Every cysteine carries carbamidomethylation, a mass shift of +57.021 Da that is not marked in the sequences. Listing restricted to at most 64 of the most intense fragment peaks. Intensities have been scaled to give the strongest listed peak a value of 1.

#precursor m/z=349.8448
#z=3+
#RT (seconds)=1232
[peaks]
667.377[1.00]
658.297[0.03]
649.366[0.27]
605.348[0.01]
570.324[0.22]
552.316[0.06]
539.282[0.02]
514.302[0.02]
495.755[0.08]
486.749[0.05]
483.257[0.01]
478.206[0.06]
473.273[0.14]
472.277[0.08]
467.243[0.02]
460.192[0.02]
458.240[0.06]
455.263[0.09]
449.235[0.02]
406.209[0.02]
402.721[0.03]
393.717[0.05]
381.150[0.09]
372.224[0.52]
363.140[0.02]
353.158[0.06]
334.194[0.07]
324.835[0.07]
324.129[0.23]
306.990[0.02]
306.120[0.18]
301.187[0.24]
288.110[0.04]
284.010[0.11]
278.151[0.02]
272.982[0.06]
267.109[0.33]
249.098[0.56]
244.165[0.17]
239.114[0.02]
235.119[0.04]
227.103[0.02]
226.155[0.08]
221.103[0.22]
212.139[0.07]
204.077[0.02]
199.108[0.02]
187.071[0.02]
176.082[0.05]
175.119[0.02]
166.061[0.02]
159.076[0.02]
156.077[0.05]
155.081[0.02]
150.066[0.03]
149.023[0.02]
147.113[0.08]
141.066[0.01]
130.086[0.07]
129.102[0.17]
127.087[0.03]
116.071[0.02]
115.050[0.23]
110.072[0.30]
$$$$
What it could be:
  GGEHPPTAGPK (prob. 99%)
Modifications: none | Molecular formula: C45H70N14O15 | Precursor mass error: -1.8 ppm | Bond coverage: 10 of 10 | Species: Homo sapiens | Order taken from the database: none
Peaks accounted for:
667.377,y_7
249.098,EH-H2O internal
372.224,y_4
267.109,EH internal
110.072,imm H
649.366,y_7-H2O
301.187,y_3
115.050,b_2
324.129,GEH internal
570.324,y_6
306.120,GEH-H2O internal
244.165,y_2
129.102,y_1-H2O
473.273,y_5
455.263,y_5-H2O
381.150,b_4
495.755,y_10^2
147.113,y_1
226.155,y_2-H2O
334.194,y_7^2
130.086,y_1-NH3
458.240,y_9-H2O^2
353.158,a_4
552.316,y_6-H2O
478.206,b_5
393.717,y_8-H2O^2
486.749,y_10-H2O^2
235.119,HP internal
402.721,y_8^2
658.297,b_7-H2O
127.087,GP-CO internal
159.076,GE-CO internal
199.108,PT internal
460.192,b_5-H2O
467.243,y_9^2
187.071,GE internal
363.140,b_4-H2O
239.114,EH-CO internal
155.081,GP internal

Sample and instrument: This sample is of Homo sapiens origin. MS/MS fragmentation: HCD.